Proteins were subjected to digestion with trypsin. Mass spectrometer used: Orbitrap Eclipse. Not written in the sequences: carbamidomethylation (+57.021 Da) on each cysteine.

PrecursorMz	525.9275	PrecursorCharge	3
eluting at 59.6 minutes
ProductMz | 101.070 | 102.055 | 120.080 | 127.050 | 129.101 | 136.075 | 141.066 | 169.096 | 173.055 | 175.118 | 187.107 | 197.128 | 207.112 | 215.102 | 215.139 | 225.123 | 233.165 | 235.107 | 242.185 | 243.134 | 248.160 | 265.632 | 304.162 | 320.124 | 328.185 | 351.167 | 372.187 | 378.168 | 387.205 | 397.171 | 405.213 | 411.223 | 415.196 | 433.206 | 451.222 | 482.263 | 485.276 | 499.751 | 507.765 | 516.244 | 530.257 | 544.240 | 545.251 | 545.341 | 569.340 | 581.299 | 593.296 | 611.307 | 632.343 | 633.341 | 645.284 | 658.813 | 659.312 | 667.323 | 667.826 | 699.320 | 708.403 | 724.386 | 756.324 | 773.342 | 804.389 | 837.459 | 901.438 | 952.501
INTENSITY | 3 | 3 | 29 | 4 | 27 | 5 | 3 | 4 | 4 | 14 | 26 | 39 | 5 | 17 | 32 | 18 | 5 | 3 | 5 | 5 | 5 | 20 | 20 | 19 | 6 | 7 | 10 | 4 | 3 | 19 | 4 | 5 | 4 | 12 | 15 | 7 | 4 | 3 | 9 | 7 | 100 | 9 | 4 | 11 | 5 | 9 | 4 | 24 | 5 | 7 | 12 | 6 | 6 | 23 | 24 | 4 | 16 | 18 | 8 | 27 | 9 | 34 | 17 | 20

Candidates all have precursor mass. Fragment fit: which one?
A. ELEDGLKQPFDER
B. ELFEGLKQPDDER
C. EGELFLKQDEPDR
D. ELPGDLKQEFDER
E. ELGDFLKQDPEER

Which one? E, ELGDFLKQDPEER.

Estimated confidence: very high
Fragment assignments:
101.070  imm Q
102.055  a(1)
120.080  imm F
173.055  GD internal
175.118  y(1)
215.139  a(2)
225.123  b(2)-H2O
242.185  LK internal
243.134  b(2)
265.632  y(4)²⁺
304.162  y(2)
320.124  GDF internal
372.187  KQD internal
378.168  y(6)-H2O²⁺
397.171  b(4)-H2O
415.196  y(3)-H2O
433.206  y(3)
451.222  y(7)²⁺
507.765  y(8)²⁺
530.257  y(4)
544.240  b(5)-H2O
581.299  y(9)²⁺
645.284  y(5)
658.813  y(11)-NH3²⁺
659.312  y(11)-NH3²⁺ 13C
667.323  y(11)²⁺
667.826  y(11)²⁺ 13C
773.342  y(6)
901.438  y(7)
Probably co-isolated: VDLIEAYTK (2+, m/z 526.29): b(2) 215.102, y(2) 248.160, b(3) 328.185, y(3) 411.223, y(4) 482.263, y(5) 611.307, y(6) 724.386, y(8) 952.501